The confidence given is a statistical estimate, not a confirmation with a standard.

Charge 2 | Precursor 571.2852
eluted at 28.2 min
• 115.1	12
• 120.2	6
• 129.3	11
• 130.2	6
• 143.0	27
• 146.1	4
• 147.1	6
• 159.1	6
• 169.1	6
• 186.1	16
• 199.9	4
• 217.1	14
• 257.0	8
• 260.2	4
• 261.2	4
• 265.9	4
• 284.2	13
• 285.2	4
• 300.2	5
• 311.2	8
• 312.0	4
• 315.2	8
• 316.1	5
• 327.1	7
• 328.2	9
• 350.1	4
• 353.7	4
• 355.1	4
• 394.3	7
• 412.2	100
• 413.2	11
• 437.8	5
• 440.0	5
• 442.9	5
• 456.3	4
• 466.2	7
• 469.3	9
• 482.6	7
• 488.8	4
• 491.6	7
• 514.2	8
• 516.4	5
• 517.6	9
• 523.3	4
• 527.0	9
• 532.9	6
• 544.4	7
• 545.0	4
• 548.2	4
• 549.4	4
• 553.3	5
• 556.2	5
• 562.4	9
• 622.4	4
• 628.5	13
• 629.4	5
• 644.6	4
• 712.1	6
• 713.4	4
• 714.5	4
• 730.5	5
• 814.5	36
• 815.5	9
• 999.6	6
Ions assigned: a2 115.1, b2 143.0, y1 147.1, immonium W 159.1, a4 300.2, b4-NH3 311.2, y3 315.2, b4 328.2, y4-H2O 394.3, y4 412.2, y4 13C 413.2, b5 514.2, parent-H2O^2 562.4, y6 628.5, y6 13C 629.4, y7 814.5, y7 13C 815.5, y9 999.6
Best candidate: AAGQWTDPPAK
Confidence: 0.99
Modifications: none
Calculated mass: 1140.5564 Da
Matched intensity: 51%

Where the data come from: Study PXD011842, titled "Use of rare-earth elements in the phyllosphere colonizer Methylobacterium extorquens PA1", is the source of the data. Sample from Methylorubrum extorquens PA1. The sample: strain: PA1; material: bacterial cells. Digestion protease: trypsin. The peptide ions were fragmented by HCD; the mass spectrometer was Orbitrap Fusion. Fragments were measured at unit resolution, so match them within 0.5 m/z.